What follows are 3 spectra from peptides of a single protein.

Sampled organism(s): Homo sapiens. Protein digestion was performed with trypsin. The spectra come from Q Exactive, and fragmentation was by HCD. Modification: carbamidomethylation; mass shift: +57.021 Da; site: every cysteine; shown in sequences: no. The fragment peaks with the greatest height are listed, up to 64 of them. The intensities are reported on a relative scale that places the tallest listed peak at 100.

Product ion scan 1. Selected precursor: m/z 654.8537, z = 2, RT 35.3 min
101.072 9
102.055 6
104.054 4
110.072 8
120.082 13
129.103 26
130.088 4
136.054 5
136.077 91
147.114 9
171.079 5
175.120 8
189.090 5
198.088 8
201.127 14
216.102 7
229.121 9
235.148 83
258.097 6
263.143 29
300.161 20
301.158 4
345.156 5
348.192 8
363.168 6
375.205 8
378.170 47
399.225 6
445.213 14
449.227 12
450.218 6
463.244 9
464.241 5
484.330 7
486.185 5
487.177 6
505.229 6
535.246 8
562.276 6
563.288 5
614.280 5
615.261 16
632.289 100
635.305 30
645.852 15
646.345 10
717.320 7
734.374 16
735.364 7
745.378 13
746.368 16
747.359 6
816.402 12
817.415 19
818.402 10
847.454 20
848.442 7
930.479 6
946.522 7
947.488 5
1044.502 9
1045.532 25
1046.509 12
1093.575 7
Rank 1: QSFVLVGETGSGK
Estimated probability: 99%
Annotation:
101.072 9 a1
102.055 6 Imm-E
104.054 4 none
110.072 8 none
120.082 13 Imm-F
129.103 26 y1-H2O
130.088 4 y1-NH3
136.054 5 none
136.077 91 none
147.114 9 y1
171.079 5 none
175.120 8 none
189.090 5 none
198.088 8 b2-H2O
201.127 14 none
216.102 7 b2
229.121 9 none
235.148 83 none
258.097 6 none
263.143 29 none
300.161 20 none
301.158 4 none
345.156 5 b3-H2O
348.192 8 y4
363.168 6 b3
375.205 8 none
378.170 47 none
399.225 6 none
445.213 14 b4-NH3
449.227 12 none
450.218 6 none
463.244 9 none
464.241 5 none
484.330 7 none
486.185 5 none
487.177 6 none
505.229 6 none
535.246 8 none
562.276 6 none
563.288 5 none
614.280 5 none
615.261 16 none
632.289 100 none
635.305 30 y7
645.852 15 none
646.345 10 none
717.320 7 none
734.374 16 y8
735.364 7 none
745.378 13 none
746.368 16 none
747.359 6 none
816.402 12 none
817.415 19 none
818.402 10 none
847.454 20 y9
848.442 7 none
930.479 6 none
946.522 7 y10
947.488 5 none
1044.502 9 none
1045.532 25 none
1046.509 12 none
1093.575 7 y11

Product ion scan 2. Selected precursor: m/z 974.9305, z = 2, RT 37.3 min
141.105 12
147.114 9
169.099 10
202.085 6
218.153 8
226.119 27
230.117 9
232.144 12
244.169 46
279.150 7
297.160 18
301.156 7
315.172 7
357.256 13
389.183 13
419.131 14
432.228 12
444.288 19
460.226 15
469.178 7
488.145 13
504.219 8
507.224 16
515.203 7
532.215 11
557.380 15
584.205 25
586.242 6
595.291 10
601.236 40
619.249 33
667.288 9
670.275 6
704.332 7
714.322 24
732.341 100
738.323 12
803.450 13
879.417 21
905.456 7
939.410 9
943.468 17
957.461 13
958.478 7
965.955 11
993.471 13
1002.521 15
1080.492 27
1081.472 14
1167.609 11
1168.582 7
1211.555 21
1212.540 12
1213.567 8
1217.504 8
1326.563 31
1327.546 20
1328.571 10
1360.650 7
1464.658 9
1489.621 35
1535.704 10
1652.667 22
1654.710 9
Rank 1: APQYYDMSNFPQCEAK
Estimated probability: 99%
Annotation:
141.105 12 a2
147.114 9 y1
169.099 10 b2
202.085 6 none
218.153 8 y2
226.119 27 none
230.117 9 none
232.144 12 none
244.169 46 none
279.150 7 b3-H2O
297.160 18 b3
301.156 7 none
315.172 7 none
357.256 13 none
389.183 13 none
419.131 14 none
432.228 12 a4
444.288 19 none
460.226 15 b4
469.178 7 none
488.145 13 none
504.219 8 none
507.224 16 y4
515.203 7 none
532.215 11 none
557.380 15 none
584.205 25 none
586.242 6 none
595.291 10 none
601.236 40 none
619.249 33 none
667.288 9 none
670.275 6 none
704.332 7 none
714.322 24 y6-H2O
732.341 100 y6
738.323 12 b6
803.450 13 none
879.417 21 y7
905.456 7 none
939.410 9 y15++
943.468 17 none
957.461 13 none
958.478 7 none
965.955 11 none
993.471 13 y8
1002.521 15 none
1080.492 27 y9
1081.472 14 none
1167.609 11 none
1168.582 7 none
1211.555 21 y10
1212.540 12 none
1213.567 8 none
1217.504 8 b10
1326.563 31 y11
1327.546 20 none
1328.571 10 none
1360.650 7 none
1464.658 9 none
1489.621 35 y12
1535.704 10 none
1652.667 22 y13
1654.710 9 none

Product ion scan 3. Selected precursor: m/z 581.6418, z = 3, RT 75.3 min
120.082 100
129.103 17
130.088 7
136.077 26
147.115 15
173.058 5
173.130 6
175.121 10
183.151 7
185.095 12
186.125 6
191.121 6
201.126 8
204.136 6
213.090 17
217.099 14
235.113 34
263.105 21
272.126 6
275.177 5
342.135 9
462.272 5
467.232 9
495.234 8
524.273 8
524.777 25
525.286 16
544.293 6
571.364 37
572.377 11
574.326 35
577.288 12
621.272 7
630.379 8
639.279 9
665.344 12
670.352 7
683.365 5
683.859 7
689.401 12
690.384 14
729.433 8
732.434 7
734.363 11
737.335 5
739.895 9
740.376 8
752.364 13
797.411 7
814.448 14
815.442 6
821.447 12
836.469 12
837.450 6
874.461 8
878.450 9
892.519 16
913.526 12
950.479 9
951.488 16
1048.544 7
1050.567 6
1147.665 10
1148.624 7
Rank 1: DGDHLTLLNVYHAFK
Estimated probability: 99%
Annotation:
120.082 100 Imm-F
129.103 17 y1-H2O
130.088 7 y1-NH3
136.077 26 Imm-Y
147.115 15 y1
173.058 5 b2
173.130 6 none
175.121 10 none
183.151 7 none
185.095 12 none
186.125 6 none
191.121 6 none
201.126 8 none
204.136 6 none
213.090 17 none
217.099 14 none
235.113 34 none
263.105 21 none
272.126 6 none
275.177 5 none
342.135 9 none
462.272 5 none
467.232 9 int(DHLT)
495.234 8 none
524.273 8 none
524.777 25 none
525.286 16 none
544.293 6 y9-NH3++
571.364 37 none
572.377 11 none
574.326 35 none
577.288 12 none
621.272 7 b6-H2O
630.379 8 none
639.279 9 b6
665.344 12 y5
670.352 7 none
683.365 5 none
683.859 7 none
689.401 12 none
690.384 14 none
729.433 8 none
732.434 7 none
734.363 11 b7-H2O
737.335 5 none
739.895 9 none
740.376 8 none
752.364 13 b7
797.411 7 none
814.448 14 y14++
815.442 6 none
821.447 12 none
836.469 12 none
837.450 6 none
874.461 8 none
878.450 9 y7
892.519 16 none
913.526 12 none
950.479 9 none
951.488 16 none
1048.544 7 none
1050.567 6 none
1147.665 10 none
1148.624 7 none

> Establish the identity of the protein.
ATP-dependent RNA helicase DHX15 (DHX15, O43143).

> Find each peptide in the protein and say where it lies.
QSFVLVGETGSGK (154-166), DGDHLTLLNVYHAFK (621-635), APQYYDMSNFPQCEAK (762-777).

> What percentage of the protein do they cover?
44 of 795 amino acid residues (6%).